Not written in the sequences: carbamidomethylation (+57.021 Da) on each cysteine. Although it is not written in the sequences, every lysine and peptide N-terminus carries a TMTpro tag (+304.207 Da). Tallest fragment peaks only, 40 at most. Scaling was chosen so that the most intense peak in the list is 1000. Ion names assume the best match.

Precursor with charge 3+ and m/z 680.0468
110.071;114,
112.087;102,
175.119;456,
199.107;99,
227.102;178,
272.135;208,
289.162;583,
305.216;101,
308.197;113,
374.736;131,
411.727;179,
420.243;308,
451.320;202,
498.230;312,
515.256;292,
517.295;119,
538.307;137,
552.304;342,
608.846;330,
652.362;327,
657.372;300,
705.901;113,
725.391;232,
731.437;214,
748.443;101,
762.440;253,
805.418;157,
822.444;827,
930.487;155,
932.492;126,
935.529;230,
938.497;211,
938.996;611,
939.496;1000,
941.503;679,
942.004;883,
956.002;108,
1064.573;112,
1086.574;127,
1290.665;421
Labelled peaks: imm(R-NH3) = 112.087 | y1 = 175.119 | int(PE-CO) = 199.107 | int(PE) = 227.102 | y2-NH3 = 272.135 | y2 = 289.162 | tag ion = 305.216 | int(IPP) = 308.197 | b4++ = 374.736 | y7++ = 411.727 | y4-NH3 = 498.230 | y4 = 515.256 | b7++ = 552.304 | b8++ = 608.846 | b9++ = 657.372 | b10++ = 705.901 | y6 = 725.391 | b4-NH3 = 731.437 | b11++ = 762.440 | y7-NH3 = 805.418 | y7 = 822.444 | y8 = 935.529 | y9 = 1064.573 | b7-NH3 = 1086.574 | y11 = 1290.665
Best match: STVRPEEIPPIPENR
Est. probability: 99%
Calculated mass: 2037.1179 Da
Explained intensity: 56%
Cleavages seen: 9 of 14
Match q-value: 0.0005
Taxon: Homo sapiens
Order not shown by the fragments: S1-R4, P5-E6, P12-E13

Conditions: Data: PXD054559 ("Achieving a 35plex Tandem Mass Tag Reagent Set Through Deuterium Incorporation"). The material is from Homo sapiens. The study extends TMTpro isobaric tagging to a 35-plex set by adding deuterium-containing reporter variants, normalising non-deuterated and deuterated channels as separate sub-plexes joined by a bridge channel. The approach was applied to compare protein expression between human cell lines and to a cysteine chemoproteomics experiment for compounds binding Pin1 cysteine-113. Recorded for this sample: material: cells. The digestion used trypsin. Fragmentation | HCD.